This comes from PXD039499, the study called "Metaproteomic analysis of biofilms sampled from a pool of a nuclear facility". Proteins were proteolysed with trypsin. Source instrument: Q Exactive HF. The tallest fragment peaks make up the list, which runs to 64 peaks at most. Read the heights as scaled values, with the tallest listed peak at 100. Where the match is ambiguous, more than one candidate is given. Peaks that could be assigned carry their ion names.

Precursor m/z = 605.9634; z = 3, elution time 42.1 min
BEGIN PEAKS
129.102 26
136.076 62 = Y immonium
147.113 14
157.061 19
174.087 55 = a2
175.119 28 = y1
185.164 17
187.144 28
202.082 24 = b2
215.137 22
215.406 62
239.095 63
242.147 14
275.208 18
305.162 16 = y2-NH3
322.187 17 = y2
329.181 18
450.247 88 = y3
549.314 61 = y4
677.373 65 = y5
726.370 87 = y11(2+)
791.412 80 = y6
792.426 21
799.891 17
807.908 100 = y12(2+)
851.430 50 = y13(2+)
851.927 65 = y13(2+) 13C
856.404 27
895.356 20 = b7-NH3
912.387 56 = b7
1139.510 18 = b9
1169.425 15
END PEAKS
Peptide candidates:
  NSYFRDEINQVQFR, probability 99%
Mods: none; Elemental formula: C80H118N24O25; Calculated mass: 1814.8700 Da; Share of listed intensity explained: 70%; Cleavages seen: 10 of 13; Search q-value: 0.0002; Neutral mass: 1814.868 Da